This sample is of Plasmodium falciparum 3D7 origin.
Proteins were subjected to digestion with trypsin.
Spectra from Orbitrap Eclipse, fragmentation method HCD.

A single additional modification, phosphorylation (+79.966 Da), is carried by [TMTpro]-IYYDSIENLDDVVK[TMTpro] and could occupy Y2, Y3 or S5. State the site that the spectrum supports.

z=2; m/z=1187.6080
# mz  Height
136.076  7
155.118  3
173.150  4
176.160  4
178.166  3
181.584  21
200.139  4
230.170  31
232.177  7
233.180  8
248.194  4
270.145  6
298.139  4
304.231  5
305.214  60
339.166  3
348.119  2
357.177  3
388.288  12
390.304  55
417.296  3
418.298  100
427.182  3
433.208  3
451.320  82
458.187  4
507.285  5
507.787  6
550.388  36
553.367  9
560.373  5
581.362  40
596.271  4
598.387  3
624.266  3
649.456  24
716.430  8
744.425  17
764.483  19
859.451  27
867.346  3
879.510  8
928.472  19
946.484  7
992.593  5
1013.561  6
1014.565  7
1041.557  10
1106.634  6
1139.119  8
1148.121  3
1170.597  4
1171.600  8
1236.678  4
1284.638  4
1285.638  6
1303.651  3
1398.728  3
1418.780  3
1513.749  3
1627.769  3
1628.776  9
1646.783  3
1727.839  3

Evidence: b3 at 744.425 and b4 at 859.451. Fits S5. Does not fit Y3. What is seen for b2 at 581.362, b3 at 744.425 and b4 at 859.451 fits S5 and does not fit Y2. S5 carries the modification: [TMTpro]-IYYDS[Phospho]IENLDDVVK[TMTpro].

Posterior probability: 0.99
Fragment matches: 451.320 (y1); 550.388 (y2); 649.456 (y3); 764.483 (y4); 879.510 (y5); 992.593 (y6); 1106.634 (y7); 418.298 (b1); 581.362 (b2); 744.425 (b3); 859.451 (b4); 928.472 (b5-H3PO4); 1041.557 (b6-H3PO4); 1170.597 (b7-H3PO4); 1284.638 (b8-H3PO4); 1627.769 (b11-H3PO4); 390.304 (a1); 553.367 (a2); 716.430 (a3); 339.166 (internal IEN-H2O); 357.177 (internal IEN); 458.187 (internal NLDD); 136.076 (imm Y); 305.214 (whole tag); 1285.638 (b8-H3PO4 13C)